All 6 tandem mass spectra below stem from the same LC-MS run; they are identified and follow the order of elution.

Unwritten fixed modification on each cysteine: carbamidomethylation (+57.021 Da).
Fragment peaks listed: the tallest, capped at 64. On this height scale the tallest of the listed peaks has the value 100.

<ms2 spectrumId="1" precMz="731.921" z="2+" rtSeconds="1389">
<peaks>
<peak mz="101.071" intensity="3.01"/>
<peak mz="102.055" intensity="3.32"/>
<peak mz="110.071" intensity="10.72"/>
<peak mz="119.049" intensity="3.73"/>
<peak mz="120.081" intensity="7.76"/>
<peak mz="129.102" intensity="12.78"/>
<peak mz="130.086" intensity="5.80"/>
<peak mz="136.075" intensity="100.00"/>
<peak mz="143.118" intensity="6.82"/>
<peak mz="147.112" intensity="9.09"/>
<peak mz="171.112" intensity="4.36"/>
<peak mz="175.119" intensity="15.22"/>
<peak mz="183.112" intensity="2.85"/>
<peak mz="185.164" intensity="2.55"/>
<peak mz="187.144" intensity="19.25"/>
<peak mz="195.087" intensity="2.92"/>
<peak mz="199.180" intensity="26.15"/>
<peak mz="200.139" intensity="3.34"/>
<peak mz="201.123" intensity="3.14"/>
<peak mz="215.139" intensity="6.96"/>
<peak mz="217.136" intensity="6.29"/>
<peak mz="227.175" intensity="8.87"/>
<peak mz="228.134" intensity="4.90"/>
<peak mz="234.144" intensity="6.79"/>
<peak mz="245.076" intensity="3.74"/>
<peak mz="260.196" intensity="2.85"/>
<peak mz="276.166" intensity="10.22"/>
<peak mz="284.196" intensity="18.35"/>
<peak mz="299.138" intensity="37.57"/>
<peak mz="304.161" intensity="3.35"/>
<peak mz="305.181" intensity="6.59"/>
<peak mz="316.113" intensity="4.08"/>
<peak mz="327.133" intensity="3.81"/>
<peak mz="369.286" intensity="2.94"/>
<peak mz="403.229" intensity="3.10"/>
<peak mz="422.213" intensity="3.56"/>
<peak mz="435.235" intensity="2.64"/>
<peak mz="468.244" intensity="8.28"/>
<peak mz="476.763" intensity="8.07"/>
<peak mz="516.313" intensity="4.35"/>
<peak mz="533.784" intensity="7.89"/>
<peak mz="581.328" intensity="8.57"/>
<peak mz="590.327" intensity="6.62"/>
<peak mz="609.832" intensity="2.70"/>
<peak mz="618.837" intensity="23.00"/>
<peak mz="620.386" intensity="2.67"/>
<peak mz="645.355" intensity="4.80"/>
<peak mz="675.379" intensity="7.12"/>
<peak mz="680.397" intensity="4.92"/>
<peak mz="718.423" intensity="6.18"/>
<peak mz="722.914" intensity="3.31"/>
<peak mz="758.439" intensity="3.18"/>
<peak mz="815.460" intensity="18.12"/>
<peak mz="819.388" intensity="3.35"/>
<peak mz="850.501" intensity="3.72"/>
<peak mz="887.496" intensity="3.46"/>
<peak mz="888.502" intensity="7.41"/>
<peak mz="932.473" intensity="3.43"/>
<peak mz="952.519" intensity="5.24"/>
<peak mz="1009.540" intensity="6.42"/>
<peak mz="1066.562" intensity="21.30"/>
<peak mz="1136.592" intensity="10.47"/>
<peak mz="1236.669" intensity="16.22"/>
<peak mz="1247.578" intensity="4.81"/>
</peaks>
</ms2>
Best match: LIGLGGHGLEIVER - 0.99
Modified residues: none; Cleavages seen: 13 of 13; Protein match: Riboflavin biosynthesis protein RibBA (ribBA, A3DBL8); Location: 358-371; Neutral mass: 1461.827 Da
Explained peaks: E immonium = 102.06 | H immonium = 110.07 | internal IG-CO = 143.12 | internal IG = 171.11 | y1 = 175.12 | internal GH = 195.09 | a2 = 199.18 | b2 = 227.18 | internal GLG = 228.13 | b3 = 284.20 | y2 = 304.16 | y3 = 403.23 | y8++ = 476.76 | y4 = 516.31 | y10++ = 533.78 | y11++ = 590.33 | y12-H2O++ = 609.83 | y12++ = 618.84 | y5 = 645.36 | y13++ = 675.38 | precursor-H2O++ = 722.91 | y6 = 758.44 | y7 = 815.46 | y8 = 952.52 | y9 = 1009.54 | y10 = 1066.56 | y12 = 1236.67

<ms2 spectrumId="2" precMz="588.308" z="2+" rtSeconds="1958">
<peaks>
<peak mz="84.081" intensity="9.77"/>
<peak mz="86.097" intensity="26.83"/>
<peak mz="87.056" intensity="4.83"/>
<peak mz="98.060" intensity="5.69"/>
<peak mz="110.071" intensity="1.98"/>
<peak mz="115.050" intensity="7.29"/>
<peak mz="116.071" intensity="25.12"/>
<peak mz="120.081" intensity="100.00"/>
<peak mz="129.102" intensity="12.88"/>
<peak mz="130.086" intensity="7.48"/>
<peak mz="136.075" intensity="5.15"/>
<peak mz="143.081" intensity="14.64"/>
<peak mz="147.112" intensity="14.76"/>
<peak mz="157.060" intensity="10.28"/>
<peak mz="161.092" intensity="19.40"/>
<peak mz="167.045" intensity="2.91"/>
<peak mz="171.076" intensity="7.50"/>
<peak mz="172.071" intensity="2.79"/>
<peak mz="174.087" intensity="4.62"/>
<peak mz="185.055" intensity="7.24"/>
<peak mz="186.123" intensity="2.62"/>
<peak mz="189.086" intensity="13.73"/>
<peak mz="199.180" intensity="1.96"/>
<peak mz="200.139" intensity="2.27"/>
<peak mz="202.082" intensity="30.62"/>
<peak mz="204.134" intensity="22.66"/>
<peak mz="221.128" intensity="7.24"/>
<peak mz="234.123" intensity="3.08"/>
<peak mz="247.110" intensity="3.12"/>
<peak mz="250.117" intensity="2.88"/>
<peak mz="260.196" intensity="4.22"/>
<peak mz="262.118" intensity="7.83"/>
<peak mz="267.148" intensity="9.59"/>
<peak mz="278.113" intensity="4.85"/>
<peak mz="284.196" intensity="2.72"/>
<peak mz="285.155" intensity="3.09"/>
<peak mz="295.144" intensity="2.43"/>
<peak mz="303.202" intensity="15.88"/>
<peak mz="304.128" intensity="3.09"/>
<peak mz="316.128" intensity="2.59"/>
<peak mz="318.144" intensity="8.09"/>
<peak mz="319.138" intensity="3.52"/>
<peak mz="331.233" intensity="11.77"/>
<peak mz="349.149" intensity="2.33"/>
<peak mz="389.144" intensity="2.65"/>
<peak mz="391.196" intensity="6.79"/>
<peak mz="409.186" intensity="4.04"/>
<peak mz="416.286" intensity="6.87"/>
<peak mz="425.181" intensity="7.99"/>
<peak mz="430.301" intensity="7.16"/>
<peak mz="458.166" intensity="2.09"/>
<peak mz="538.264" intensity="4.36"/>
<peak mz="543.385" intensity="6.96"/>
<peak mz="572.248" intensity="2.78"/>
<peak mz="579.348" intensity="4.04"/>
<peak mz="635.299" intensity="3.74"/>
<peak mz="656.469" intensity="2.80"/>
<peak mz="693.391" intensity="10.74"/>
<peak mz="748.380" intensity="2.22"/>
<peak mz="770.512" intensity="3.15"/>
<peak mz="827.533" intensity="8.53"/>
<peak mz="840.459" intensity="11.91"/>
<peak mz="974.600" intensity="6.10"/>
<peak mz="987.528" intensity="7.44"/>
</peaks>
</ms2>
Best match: STFFNYLVGK - 0.99
Modified residues: none; Cleavages seen: 8 of 9; Protein match: GTPase Der (der, A3DE77); Location: 17-26; Neutral mass: 1174.601 Da
Explained peaks: K-NH3 immonium = 84.08 | L/I immonium = 86.10 | N immonium = 87.06 | F immonium = 120.08 | y1-H2O = 129.10 | y1-NH3 = 130.09 | Y immonium = 136.08 | y1 = 147.11 | a2 = 161.09 | b2-H2O = 171.08 | y2-H2O = 186.12 | b2 = 189.09 | y2 = 204.13 | internal FN-CO = 234.12 | internal NY-CO = 250.12 | internal FN = 262.12 | internal FF-CO = 267.15 | internal NY = 278.11 | internal FF = 295.14 | y3 = 303.20 | b3-H2O = 318.14 | internal NYL = 391.20 | internal FFN = 409.19 | y4 = 416.29 | internal FNY = 425.18 | internal FNYL = 538.26 | internal FFNY = 572.25 | y5 = 579.35 | y6 = 693.39 | y7 = 840.46 | y8 = 987.53
Likely interfering peptide: SNFGNILVALK [z=2] - b2 = 202.08 | y2 = 260.20 | y3 = 331.23 | b3 = 349.15 | y4 = 430.30 | y5 = 543.39 | y6 = 656.47 | y7 = 770.51 | y8 = 827.53 | y9 = 974.60

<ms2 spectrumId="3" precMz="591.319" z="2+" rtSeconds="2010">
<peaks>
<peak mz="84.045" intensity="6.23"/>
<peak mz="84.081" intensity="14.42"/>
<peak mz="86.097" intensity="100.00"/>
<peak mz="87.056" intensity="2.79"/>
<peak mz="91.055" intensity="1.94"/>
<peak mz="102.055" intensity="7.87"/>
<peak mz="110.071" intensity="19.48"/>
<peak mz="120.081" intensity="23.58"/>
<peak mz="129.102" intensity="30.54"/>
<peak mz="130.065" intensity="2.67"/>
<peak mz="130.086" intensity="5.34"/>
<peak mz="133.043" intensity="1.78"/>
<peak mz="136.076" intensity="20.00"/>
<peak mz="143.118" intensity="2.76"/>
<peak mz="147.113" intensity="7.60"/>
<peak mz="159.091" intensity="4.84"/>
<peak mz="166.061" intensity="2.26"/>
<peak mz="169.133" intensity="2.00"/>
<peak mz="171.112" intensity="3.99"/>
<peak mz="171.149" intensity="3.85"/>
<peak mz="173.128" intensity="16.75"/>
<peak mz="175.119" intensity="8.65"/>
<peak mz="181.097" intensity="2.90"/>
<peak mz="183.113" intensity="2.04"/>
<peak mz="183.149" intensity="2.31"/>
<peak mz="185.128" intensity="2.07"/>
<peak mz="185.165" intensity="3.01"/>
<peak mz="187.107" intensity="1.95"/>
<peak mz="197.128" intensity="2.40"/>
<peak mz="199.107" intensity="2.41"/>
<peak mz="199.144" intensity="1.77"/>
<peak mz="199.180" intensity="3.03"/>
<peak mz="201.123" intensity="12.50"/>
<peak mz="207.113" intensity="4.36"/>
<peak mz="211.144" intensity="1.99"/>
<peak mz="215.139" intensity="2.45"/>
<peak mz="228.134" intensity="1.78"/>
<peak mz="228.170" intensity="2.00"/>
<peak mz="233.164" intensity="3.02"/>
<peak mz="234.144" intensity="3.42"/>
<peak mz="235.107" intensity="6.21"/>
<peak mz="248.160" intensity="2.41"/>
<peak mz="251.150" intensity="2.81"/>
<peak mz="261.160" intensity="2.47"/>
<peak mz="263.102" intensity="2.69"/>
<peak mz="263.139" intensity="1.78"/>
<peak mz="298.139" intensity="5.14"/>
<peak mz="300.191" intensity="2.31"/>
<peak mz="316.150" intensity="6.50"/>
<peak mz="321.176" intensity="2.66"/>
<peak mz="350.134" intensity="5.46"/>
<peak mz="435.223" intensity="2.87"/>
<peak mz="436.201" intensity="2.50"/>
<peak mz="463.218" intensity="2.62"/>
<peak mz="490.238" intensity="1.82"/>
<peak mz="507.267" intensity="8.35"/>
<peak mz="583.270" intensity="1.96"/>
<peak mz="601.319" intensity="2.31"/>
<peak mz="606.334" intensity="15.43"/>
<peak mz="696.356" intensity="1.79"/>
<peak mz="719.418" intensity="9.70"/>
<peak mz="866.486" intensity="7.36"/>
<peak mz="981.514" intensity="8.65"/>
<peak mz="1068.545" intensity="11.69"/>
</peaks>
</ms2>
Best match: ISDFLVNFAR - 0.99
Modified residues: none; Cleavages seen: 7 of 9; Protein match: Cytosol non-specific dipeptidase (Cthe_3149, A3DK65); Location: 32-41; Neutral mass: 1180.623 Da
Explained peaks: L/I immonium = 86.10 | N immonium = 87.06 | F immonium = 120.08 | a2 = 173.13 | y1 = 175.12 | b2-H2O = 183.11 | b2 = 201.12 | internal FL-CO = 233.16 | internal DF-CO = 235.11 | internal FL = 261.16 | internal DF = 263.10 | b3-H2O = 298.14 | b3 = 316.15 | internal SDF = 350.13 | a4 = 435.22 | b4 = 463.22 | y4-NH3 = 490.24 | y4 = 507.27 | y5 = 606.33 | y6 = 719.42 | y7 = 866.49 | y8 = 981.51 | y9 = 1068.55

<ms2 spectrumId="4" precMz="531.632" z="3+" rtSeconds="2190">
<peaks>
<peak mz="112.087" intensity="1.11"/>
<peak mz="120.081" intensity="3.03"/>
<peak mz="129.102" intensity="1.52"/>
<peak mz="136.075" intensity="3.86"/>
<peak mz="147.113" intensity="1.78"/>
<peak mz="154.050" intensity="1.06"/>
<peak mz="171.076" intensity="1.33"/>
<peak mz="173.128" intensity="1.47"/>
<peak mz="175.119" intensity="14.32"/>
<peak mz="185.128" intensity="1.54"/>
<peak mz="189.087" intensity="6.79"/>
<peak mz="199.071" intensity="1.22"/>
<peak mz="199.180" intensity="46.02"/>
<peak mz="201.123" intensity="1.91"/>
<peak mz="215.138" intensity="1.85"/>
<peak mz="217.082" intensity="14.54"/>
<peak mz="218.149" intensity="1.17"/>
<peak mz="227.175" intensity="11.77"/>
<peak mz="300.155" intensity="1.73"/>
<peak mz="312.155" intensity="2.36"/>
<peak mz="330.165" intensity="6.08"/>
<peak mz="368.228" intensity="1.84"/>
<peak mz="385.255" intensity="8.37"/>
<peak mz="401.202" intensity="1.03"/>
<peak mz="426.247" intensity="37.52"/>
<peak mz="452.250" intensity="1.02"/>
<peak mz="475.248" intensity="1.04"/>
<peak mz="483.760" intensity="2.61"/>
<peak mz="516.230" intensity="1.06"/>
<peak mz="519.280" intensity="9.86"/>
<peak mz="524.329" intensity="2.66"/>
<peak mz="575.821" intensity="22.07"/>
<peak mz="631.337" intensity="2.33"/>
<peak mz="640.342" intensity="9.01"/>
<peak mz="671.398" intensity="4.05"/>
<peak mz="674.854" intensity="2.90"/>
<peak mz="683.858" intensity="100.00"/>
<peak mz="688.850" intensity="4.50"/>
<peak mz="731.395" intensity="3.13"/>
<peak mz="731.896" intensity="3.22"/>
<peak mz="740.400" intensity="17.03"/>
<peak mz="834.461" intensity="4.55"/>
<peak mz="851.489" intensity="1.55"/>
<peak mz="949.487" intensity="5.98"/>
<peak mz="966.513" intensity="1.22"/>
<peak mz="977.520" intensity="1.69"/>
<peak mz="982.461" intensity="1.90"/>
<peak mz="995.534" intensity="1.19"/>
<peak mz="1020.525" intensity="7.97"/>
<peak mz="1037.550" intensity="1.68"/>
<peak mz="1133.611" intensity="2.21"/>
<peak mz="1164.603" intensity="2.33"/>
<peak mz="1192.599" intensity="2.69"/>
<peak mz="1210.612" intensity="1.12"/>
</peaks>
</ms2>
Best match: LLSEIADYFRPLR - 0.99
Modified residues: none; Cleavages seen: 9 of 12; Protein match: Pyruvate carboxylase subunit B (pycB, L7VMY5); Location: 261-273; Neutral mass: 1591.874 Da
Explained peaks: R-NH3 immonium = 112.09 | F immonium = 120.08 | Y immonium = 136.08 | internal LS-CO = 173.13 | y1 = 175.12 | internal IA = 185.13 | internal SE-CO = 189.09 | internal SE-H2O = 199.07 | a2 = 199.18 | internal LS = 201.12 | internal SE = 217.08 | b2 = 227.18 | internal IAD = 300.16 | internal LSE-H2O = 312.16 | internal LSE = 330.17 | y3-NH3 = 368.23 | y3 = 385.26 | internal SEIA = 401.20 | y6++ = 426.25 | y7-NH3++ = 475.25 | y7++ = 483.76 | y8++ = 519.28 | y4-NH3 = 524.33 | y9++ = 575.82 | y10-H2O++ = 631.34 | y10++ = 640.34 | y5-NH3 = 671.40 | y11-H2O++ = 674.85 | y11++ = 683.86 | y12-H2O++ = 731.40 | y12-H2O++ iso1 = 731.90 | y12++ = 740.40 | y6-NH3 = 834.46 | y6 = 851.49 | y7-NH3 = 949.49 | y7 = 966.51 | y8-NH3 = 1020.53 | y8 = 1037.55 | y9-NH3 = 1133.61

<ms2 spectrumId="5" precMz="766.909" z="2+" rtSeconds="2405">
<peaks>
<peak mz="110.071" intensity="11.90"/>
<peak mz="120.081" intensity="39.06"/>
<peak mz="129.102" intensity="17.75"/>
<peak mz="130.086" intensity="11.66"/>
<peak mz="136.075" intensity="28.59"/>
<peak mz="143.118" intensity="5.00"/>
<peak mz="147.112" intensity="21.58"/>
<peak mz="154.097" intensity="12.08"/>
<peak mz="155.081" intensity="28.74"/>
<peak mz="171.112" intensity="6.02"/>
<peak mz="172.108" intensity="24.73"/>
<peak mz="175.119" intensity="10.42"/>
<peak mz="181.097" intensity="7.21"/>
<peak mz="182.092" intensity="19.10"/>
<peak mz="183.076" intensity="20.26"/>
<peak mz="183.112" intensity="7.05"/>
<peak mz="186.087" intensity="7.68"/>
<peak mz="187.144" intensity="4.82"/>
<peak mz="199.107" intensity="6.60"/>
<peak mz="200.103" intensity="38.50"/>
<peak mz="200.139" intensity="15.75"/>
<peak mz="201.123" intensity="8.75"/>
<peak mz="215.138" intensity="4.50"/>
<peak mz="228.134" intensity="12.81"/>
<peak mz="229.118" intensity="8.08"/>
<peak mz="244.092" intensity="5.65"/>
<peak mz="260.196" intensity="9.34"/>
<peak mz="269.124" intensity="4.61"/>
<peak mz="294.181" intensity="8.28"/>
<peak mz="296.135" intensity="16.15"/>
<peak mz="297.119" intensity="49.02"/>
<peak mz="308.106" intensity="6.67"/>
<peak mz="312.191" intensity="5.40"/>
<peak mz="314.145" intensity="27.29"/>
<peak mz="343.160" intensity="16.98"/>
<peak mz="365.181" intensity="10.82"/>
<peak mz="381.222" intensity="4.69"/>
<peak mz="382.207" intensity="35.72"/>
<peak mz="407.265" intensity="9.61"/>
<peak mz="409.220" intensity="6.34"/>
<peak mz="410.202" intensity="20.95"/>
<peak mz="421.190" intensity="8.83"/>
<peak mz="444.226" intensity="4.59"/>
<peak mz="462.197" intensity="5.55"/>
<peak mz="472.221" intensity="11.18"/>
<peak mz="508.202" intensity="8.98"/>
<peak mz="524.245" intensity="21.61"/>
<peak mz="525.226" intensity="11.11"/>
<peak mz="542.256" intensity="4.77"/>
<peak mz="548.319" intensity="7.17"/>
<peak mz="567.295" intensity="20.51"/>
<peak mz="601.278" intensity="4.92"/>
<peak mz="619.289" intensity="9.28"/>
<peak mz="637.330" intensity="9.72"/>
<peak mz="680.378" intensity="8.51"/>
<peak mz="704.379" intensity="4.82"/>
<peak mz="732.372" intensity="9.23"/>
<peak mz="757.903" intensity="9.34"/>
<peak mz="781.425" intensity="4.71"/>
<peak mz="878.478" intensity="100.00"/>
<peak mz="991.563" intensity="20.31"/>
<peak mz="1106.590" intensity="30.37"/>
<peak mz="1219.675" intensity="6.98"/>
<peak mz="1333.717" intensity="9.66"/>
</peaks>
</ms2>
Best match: QANIDIPTLCFLK - 0.99
Modified residues: only the fixed ones; Cleavages seen: 11 of 12; Protein match: Hydrogenase, Fe-only (Cthe_0342, A3DCA1); Location: 27-39; Neutral mass: 1531.803 Da
Explained peaks: F immonium = 120.08 | y1-H2O = 129.10 | y1-NH3 = 130.09 | y1 = 147.11 | internal PT-CO = 171.11 | a2 = 172.11 | internal PT-H2O = 181.10 | b2-H2O = 182.09 | b2-NH3 = 183.08 | internal AN = 186.09 | internal TL-CO = 187.14 | internal PT = 199.11 | b2 = 200.10 | internal NI-CO = 200.14 | internal ID-CO = 201.12 | internal TL = 215.14 | internal NI = 228.13 | internal ID = 229.12 | y2 = 260.20 | internal IPT-H2O = 294.18 | b3-H2O = 296.14 | b3-NH3 = 297.12 | internal CF = 308.11 | internal IPT = 312.19 | b3 = 314.15 | internal NID = 343.16 | y6-H2O++ = 382.21 | y3 = 407.27 | b4-H2O = 409.22 | b4-NH3 = 410.20 | internal LCF = 421.19 | internal PTLC = 472.22 | b5-H2O = 524.25 | b5-NH3 = 525.23 | b5 = 542.26 | y4 = 567.30 | internal PTLCF = 619.29 | b6-H2O = 637.33 | y5 = 680.38 | internal PTLCFL = 732.37 | precursor-H2O++ = 757.90 | y6 = 781.43 | y7 = 878.48 | y8 = 991.56 | y9 = 1106.59 | y10 = 1219.68 | y11 = 1333.72

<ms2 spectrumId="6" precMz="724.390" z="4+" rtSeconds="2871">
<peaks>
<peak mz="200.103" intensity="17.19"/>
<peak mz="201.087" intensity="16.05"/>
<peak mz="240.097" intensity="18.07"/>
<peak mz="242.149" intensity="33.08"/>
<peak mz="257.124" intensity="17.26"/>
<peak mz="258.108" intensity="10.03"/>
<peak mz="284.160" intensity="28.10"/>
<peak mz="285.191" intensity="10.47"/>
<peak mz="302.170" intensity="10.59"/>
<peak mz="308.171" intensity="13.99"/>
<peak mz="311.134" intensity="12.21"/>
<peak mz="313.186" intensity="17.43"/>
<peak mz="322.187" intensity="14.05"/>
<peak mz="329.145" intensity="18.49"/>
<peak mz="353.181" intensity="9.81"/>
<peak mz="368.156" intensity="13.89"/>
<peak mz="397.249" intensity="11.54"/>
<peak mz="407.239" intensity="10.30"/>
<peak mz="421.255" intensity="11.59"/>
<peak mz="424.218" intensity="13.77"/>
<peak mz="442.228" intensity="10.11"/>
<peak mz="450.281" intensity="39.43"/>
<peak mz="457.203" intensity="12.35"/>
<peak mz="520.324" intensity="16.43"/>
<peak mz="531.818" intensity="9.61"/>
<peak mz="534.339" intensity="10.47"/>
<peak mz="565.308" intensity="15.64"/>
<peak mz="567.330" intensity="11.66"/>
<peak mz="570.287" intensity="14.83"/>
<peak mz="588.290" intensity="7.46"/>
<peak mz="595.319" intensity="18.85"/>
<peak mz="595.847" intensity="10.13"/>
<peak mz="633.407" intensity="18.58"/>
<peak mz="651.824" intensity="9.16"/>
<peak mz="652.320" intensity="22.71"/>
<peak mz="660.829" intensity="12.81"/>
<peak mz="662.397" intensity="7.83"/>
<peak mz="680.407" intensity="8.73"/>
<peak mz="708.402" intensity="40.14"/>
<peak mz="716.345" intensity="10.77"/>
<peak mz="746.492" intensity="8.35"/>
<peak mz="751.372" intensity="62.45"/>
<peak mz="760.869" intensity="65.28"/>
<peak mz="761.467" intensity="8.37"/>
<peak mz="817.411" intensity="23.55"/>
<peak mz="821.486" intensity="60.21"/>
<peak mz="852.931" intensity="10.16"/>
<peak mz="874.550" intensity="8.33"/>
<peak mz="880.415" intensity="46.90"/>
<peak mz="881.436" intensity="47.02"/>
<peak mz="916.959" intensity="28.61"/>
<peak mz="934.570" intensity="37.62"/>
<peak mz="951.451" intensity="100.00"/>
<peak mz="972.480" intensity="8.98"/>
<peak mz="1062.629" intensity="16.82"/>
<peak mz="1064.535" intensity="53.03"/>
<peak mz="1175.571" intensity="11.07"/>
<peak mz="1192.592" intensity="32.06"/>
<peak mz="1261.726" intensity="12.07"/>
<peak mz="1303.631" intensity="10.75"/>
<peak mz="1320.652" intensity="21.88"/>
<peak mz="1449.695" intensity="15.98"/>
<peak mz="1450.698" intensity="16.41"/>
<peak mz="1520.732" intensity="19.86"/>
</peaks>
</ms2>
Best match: STLVGHLLLQAGAIAEQQLAEGEDKFR - 0.99
Modified residues: none; Cleavages seen: 20 of 26; Protein match: Elongation factor 1-alpha (tuf, O27132); Location: 21-47; Neutral mass: 2893.531 Da
Explained peaks: internal QA = 200.10 | internal AE = 201.09 | internal EQ-H2O = 240.10 | internal LQ = 242.15 | internal QQ = 257.12 | internal EQ = 258.11 | b3-H2O = 284.16 | b3 = 302.17 | internal GHL = 308.17 | internal AEQ-H2O = 311.13 | internal LQA = 313.19 | y2 = 322.19 | internal AEQ = 329.15 | internal LVGH = 407.24 | internal GHLL = 421.26 | internal IAEQ = 442.23 | y3 = 450.28 | internal AEQQ = 457.20 | b10++ = 531.82 | y4 = 565.31 | y10-NH3++ = 588.29 | b6 = 595.32 | b12++ = 595.85 | y11-H2O++ = 651.82 | y11-NH3++ = 652.32 | y11++ = 660.83 | a7 = 680.41 | b7 = 708.40 | y12-H2O++ = 716.35 | y6 = 751.37 | y13++ = 760.87 | y14++ = 817.41 | b8 = 821.49 | y15++ = 852.93 | y7 = 880.42 | y16++ = 881.44 | y17++ = 916.96 | b9 = 934.57 | y8 = 951.45 | y18-NH3++ = 972.48 | b10 = 1062.63 | y9 = 1064.54 | y10-NH3 = 1175.57 | y10 = 1192.59 | b13 = 1261.73 | y11-NH3 = 1303.63 | y11 = 1320.65 | y12 = 1449.70 | y12 iso1 = 1450.70 | y13 = 1520.73

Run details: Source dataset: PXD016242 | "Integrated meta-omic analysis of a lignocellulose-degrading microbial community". Recorded for this sample: organism: SEM1b microbial consortium (Ruminiclostridium thermocellum, Coprothermobacter proteolyticus, Methanothermobacter thermautotrophicus and others); material: cells from culture; medium: spruce cellulose medium; time: 18 h. Protease used: trypsin. Setup: Q Exactive, HCD.